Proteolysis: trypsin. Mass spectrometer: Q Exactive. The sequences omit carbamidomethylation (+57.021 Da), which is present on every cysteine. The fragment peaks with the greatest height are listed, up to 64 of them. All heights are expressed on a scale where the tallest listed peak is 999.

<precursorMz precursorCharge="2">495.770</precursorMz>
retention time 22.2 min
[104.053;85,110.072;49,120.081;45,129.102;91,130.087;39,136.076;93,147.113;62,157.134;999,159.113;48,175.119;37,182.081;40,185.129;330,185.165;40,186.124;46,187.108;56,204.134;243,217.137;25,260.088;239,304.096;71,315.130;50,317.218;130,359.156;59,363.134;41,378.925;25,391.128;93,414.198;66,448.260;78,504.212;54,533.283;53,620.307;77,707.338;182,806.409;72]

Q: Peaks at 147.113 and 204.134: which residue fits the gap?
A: The residue matching the gap of 57.021 is glycine (G), residue mass 57.021.

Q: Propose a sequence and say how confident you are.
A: AIVSGDMLGK
Assignment confidence: 0.99

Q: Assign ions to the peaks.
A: 104.053 immonium M, 129.102 y1-H2O, 130.087 y1-NH3, 147.113 y1, 157.134 a2, 185.129 b2, 186.124 y2-H2O, 187.108 y2-NH3, 204.134 y2, 260.088 int. SGD, 304.096 int. GDM, 317.218 y3, 359.156 int. VSGD, 391.128 int. SGDM, 448.260 y4, 620.307 y6, 707.338 y7, 806.409 y8

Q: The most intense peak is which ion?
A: The m/z 157.134 peak is a2, meaning the first 2 residues (AI), charge 1+, minus CO.

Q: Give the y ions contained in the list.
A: y1, y2, y3, y4, y6, y7 and y8.

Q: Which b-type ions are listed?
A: b2.

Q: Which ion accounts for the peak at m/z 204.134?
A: The ion y2 accounts for m/z 204.134: the last 2 residues (GK), charge 1+.